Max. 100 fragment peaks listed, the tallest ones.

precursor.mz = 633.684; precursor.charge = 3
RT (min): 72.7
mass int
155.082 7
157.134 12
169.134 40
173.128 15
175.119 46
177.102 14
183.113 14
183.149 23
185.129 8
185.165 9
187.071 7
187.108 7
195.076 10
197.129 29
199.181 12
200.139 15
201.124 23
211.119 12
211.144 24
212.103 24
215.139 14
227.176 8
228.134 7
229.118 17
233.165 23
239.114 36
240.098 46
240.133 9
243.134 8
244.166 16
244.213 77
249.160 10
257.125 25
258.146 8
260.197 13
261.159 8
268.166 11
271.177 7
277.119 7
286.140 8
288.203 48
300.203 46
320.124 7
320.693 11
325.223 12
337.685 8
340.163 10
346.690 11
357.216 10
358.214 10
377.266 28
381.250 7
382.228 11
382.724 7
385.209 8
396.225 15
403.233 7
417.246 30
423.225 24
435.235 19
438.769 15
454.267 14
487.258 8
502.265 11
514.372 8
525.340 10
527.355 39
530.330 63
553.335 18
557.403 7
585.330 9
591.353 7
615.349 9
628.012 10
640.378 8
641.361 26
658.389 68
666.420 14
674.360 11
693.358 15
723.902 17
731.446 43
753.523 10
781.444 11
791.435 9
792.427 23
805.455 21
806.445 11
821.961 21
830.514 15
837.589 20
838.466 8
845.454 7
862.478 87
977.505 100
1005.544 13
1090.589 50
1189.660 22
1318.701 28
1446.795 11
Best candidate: QQPVKEVLDGFQLEIR, 99%
Modified residues: none
Intensity explained: 60%
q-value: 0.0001
Protein: Lysine--tRNA ligase (EHI_047810, C4M7X2)
Residues: 601-616
What each peak is: 169.134 internal PV-28, 175.119 y1, 197.129 internal PV, 201.124 internal EV-28, 215.139 internal LE-28, 229.118 internal EV, 239.114 b2-18, 240.098 b2-17, 240.133 internal KE-18, 243.134 internal LE, 257.125 b2, 258.146 internal KE, 271.177 y2-17, 286.140 internal LDG, 288.203 y2, 320.124 internal DGF, 320.693 y5-18^2+, 325.223 internal PVK, 346.690 b6-18^2+, 357.216 internal VKE, 385.209 internal VLDG, 396.225 b7-18^2+, 403.233 y6^2+, 417.246 y3, 423.225 y7-17^2+, 435.235 b4-18, 454.267 internal PVKE, 530.330 y4, 553.335 internal PVKEV, 628.012 p-17^3+, 640.378 y5-18, 641.361 y5-17, 658.389 y5, 666.420 internal PVKEVL, 693.358 b6-17, 723.902 y12^2+, 791.435 b7-18, 792.427 b7-17, 805.455 y6, 821.961 y14^2+, 845.454 y7-17, 862.478 y7, 977.505 y8, 1090.589 y9, 1189.660 y10, 1318.701 y11, 1446.795 y12

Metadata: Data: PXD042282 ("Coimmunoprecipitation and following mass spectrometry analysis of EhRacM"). Species: Entamoeba histolytica HM-1:IMSS. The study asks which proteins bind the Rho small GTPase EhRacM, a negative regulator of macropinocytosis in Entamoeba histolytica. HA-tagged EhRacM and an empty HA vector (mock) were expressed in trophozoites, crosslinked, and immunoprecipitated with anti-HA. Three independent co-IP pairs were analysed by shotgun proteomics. The sample: strain: HM-1:IMSS; material: trophozoites; genotype: empty vector (pEhEx-HA mock); treatment: DSP crosslinking; medium: BIS medium; extract: anti-HA co-immunoprecipitation eluate. Digestion of the proteins employed trypsin. MS instrument: Orbitrap Fusion Lumos.